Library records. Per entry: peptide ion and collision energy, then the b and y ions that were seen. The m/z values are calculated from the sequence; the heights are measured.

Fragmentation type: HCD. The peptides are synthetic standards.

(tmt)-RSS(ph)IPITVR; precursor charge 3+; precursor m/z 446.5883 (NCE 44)
175.119 -> I=1000 y1; 193.639 -> I=720 b1^2; 237.155 -> I=320 b2^2; 274.187 -> I=120 y2; 293.190 -> I=100 y5^2; 320.654 -> I=40 b3^2
375.235 -> I=570 y3; 473.303 -> I=70 b2; 488.319 -> I=450 y4; 585.372 -> I=920 y5; 698.456 -> I=80 y6

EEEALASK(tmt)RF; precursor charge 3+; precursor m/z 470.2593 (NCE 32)
166.086 -> I=220 y1; 259.092 -> I=30 b2; 340.226 -> I=40 y3^2; 383.742 -> I=230 y4^2; 419.261 -> I=1000 y5^2; 475.803 -> I=930 y6^2
511.321 -> I=890 y7^2; 575.843 -> I=980 y8^2; 622.346 -> I=40 b9^2; 640.364 -> I=90 y9^2

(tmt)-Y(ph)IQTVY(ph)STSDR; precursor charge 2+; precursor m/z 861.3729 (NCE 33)
175.119 -> I=1000 y1; 290.146 -> I=140 y2; 377.178 -> I=200 y3; 473.200 -> I=680 b1; 478.226 -> I=150 y4; 565.258 -> I=230 y5
586.284 -> I=380 b2; 714.343 -> I=400 b3; 808.287 -> I=320 y6; 815.390 -> I=240 b4; 907.356 -> I=180 y7; 914.459 -> I=330 b5
1008.403 -> I=290 y8; 1136.462 -> I=70 y9; 1157.488 -> I=160 b6; 1249.546 -> I=190 y10; 1547.627 -> I=220 b10

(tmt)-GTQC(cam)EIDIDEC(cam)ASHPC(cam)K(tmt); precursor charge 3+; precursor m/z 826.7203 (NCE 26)
287.192 -> I=10 b1; 317.183 -> I=80 y3^2; 376.276 -> I=70 y1; 385.713 -> I=160 y4^2; 388.239 -> I=20 b2; 429.229 -> I=80 y5^2
464.747 -> I=40 y6^2; 516.298 -> I=40 b3; 536.306 -> I=70 y2; 544.763 -> I=120 y7^2; 609.284 -> I=190 y8^2; 633.359 -> I=1000 y3
666.797 -> I=30 y9^2; 676.329 -> I=20 b4; 723.339 -> I=110 y10^2; 770.418 -> I=50 y4; 780.853 -> I=30 y11^2; 805.371 -> I=90 b5
837.395 -> I=30 y12^2; 857.450 -> I=50 y5; 901.916 -> I=20 y13^2; 918.455 -> I=80 b6; 923.401 -> I=110 b14^2; 928.487 -> I=30 y6
1033.482 -> I=150 b7; 1146.566 -> I=50 b8; 1261.593 -> I=60 b9; 1390.636 -> I=30 b10; 1708.736 -> I=20 b13

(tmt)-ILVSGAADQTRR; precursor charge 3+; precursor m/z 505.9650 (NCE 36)
166.114 -> I=20 y2^2; 175.119 -> I=510 y1; 216.638 -> I=10 y3^2; 280.667 -> I=1000 y4^2; 331.220 -> I=20 y2; 338.180 -> I=80 y5^2
343.254 -> I=380 b1; 373.699 -> I=60 y6^2; 409.217 -> I=40 y7^2; 432.268 -> I=40 y3; 437.728 -> I=50 y8^2; 456.338 -> I=670 b2
481.244 -> I=130 y9^2; 530.778 -> I=140 y10^2; 555.407 -> I=380 b3; 560.326 -> I=140 y4; 587.320 -> I=410 y11^2; 642.439 -> I=160 b4
671.388 -> I=180 b11^2; 675.353 -> I=50 y5; 699.460 -> I=510 b5; 746.390 -> I=40 y6; 770.497 -> I=290 b6; 817.427 -> I=10 y7
841.534 -> I=80 b7; 874.449 -> I=40 y8; 956.561 -> I=360 b8; 961.481 -> I=90 y9; 1060.549 -> I=30 y10; 1084.620 -> I=20 b9
1173.633 -> I=10 y11; 1185.668 -> I=20 b10

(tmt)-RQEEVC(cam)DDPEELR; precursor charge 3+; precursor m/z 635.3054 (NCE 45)
175.119 -> I=660 y1; 193.639 -> I=80 b1^2; 257.669 -> I=60 b2^2; 288.203 -> I=640 y2; 322.190 -> I=310 b3^2; 386.271 -> I=120 b1
386.711 -> I=430 b4^2; 417.246 -> I=190 y3; 436.245 -> I=90 b5^2; 514.330 -> I=20 b2; 516.261 -> I=80 b6^2; 546.288 -> I=100 y4
573.774 -> I=250 b7^2; 631.288 -> I=470 b8^2; 643.341 -> I=1000 y5; 679.814 -> I=20 b9^2; 758.368 -> I=40 y6; 772.415 -> I=130 b4
871.484 -> I=20 b5; 873.395 -> I=20 y7; 1033.426 -> I=30 y8; 1146.541 -> I=30 b7; 1261.568 -> I=50 b8

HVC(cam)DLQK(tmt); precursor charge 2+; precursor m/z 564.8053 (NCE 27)
237.135 -> I=1000 b2; 376.276 -> I=160 y1; 397.165 -> I=40 b3; 446.742 -> I=40 y5^2; 496.276 -> I=60 y6^2; 504.334 -> I=200 y2
512.192 -> I=80 b4; 617.418 -> I=190 y3; 625.276 -> I=60 b5; 732.445 -> I=160 y4; 753.335 -> I=40 b6; 892.476 -> I=890 y5
991.544 -> I=130 y6

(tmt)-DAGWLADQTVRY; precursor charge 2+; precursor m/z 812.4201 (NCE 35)
182.081 -> I=10 y1; 338.182 -> I=90 y2; 345.197 -> I=610 b1; 416.234 -> I=250 b2; 437.251 -> I=80 y3; 473.256 -> I=330 b3
538.298 -> I=70 y4; 576.296 -> I=10 y9^2; 659.335 -> I=510 b4; 666.357 -> I=1000 y5; 721.883 -> I=190 b11^2; 772.419 -> I=390 b5
781.384 -> I=90 y6; 843.456 -> I=250 b6; 852.421 -> I=130 y7; 958.483 -> I=590 b7; 965.505 -> I=120 y8; 1086.542 -> I=70 b8
1151.584 -> I=50 y9; 1187.589 -> I=50 b9; 1208.606 -> I=130 y10; 1279.643 -> I=310 y11; 1286.658 -> I=30 b10

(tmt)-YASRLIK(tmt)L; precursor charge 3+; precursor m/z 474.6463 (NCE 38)
132.102 -> I=90 y1; 245.184 -> I=20 y2^2; 354.206 -> I=370 b4^2; 393.234 -> I=220 b1; 410.748 -> I=60 b5^2; 464.271 -> I=310 b2
467.290 -> I=50 b6^2; 479.834 -> I=60 y6^2; 489.360 -> I=1000 y2; 515.353 -> I=200 y7^2; 551.303 -> I=180 b3; 602.444 -> I=420 y3
715.528 -> I=260 y4; 933.572 -> I=30 b6